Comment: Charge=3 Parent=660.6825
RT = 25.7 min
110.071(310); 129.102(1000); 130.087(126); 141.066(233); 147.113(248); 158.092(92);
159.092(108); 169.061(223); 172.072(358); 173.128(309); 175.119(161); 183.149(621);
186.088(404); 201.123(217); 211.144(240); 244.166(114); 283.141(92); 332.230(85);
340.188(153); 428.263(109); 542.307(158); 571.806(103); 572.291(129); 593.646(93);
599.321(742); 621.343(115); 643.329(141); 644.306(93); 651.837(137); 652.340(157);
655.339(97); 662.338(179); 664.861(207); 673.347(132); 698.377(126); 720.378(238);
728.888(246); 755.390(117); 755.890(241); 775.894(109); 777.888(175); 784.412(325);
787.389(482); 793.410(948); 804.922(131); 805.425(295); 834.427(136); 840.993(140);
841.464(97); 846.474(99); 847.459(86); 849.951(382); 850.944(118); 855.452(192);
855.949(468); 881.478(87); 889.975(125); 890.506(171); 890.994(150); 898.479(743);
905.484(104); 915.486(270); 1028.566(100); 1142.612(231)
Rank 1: GNVTVDFSWKDGKVSNVK - 0.90
Modifications: none
Elemental formula: C88H138N24O28
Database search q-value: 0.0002
Fragment ions: 147.11 [y1] | 846.47 [y8] | 755.39 [y13^2] | 804.92 [y14^2] | 855.45 [y15^2] | 172.07 [b2] | 129.10 [y1-H2O] | 130.09 [y1-NH3] | 159.09 [W immonium]

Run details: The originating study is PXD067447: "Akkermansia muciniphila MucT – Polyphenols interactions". In terms of species, the sample is from Akkermansia muciniphila ATCC BAA-835. Conditions of this sample: strain: MucT (ATCC BAA-835); material: cells; medium: basal medium; treatment: vehicle control; time: 12 h. The digestion used trypsin. Acquired on Orbitrap Exploris 480 with HCD.